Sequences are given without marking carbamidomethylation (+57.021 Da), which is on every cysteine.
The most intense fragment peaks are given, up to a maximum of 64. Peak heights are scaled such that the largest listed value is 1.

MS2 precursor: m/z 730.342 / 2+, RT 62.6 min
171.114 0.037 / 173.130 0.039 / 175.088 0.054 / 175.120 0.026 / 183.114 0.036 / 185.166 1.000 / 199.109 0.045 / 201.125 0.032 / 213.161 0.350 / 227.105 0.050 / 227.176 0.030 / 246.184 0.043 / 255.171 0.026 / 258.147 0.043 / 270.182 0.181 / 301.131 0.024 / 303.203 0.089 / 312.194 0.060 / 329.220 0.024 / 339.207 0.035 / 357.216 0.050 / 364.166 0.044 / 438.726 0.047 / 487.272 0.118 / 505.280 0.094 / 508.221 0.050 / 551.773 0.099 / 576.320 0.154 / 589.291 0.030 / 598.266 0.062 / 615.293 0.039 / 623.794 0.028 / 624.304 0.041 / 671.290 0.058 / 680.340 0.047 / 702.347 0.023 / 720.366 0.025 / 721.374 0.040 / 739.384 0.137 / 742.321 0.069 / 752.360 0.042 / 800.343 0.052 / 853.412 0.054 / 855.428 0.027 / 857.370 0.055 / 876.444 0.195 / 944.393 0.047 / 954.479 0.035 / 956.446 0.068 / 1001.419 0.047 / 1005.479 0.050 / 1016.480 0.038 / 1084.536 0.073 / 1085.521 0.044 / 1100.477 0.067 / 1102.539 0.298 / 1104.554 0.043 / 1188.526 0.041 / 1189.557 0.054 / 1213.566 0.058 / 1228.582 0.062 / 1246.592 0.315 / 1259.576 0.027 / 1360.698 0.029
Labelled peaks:
- 175.12: y1 +R
- 589.29: y5
- 752.36: y6 +Y
- 853.41: y7 +T
- 1016.48: y8 +Y
- 1188.53: y10 +GD
- 1259.58: y11 +A
- 201.13: b2 +LS
- 183.11: b2-H2O
- 173.13: a2
Proposed peptides:
1) LSAGDYTYVEGER, probability 0.90
PTMs: none
Formula: C63H94N16O24
Matched intensity: 7%
Cleavages seen: 7 of 12
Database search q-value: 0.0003
From protein: DJ-1/PfpI domain-containing protein (100422789, A0A8R2GA95)
Species: Bombyx mori

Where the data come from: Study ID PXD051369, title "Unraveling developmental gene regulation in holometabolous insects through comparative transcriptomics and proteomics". Sample origin: Bombyx mori. Recorded for this sample: material: whole animal; time: egg, freshly laid (white); stage: egg. Cleavage enzyme: trypsin. These are HCD spectra acquired on Orbitrap Exploris 480.